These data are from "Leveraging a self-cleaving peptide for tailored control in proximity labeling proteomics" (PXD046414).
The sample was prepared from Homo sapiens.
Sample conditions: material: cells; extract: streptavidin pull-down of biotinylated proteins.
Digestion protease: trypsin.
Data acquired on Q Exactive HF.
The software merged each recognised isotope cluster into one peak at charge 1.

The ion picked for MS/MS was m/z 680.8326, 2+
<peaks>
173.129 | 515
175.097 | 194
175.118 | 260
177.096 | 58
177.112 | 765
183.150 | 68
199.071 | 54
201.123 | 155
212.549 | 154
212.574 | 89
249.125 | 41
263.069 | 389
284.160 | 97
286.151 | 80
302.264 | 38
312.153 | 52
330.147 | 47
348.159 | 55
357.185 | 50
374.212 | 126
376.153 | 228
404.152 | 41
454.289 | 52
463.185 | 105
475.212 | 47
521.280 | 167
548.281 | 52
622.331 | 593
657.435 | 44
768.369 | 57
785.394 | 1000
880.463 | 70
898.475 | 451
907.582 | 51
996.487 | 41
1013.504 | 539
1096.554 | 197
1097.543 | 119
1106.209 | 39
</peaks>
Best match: M(+15.99)LSDSHGVETIR
Conf.: probable
Mods: oxidation on M1
Mass error: +4.0 ppm
Backbone bonds with an ion: 3 of 11
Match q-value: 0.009
Protein's organism: Homo sapiens
Neutral mass: 1359.651 Da
Order not fixed by the main ion series: M1-S3, S5-I11
Fragment assignments: y1 175.118; b3-64 284.160; b3-18 330.147; b3 348.159; b4 463.185; y8-18 880.463; y8 898.475; y9-17 996.487; y9 1013.504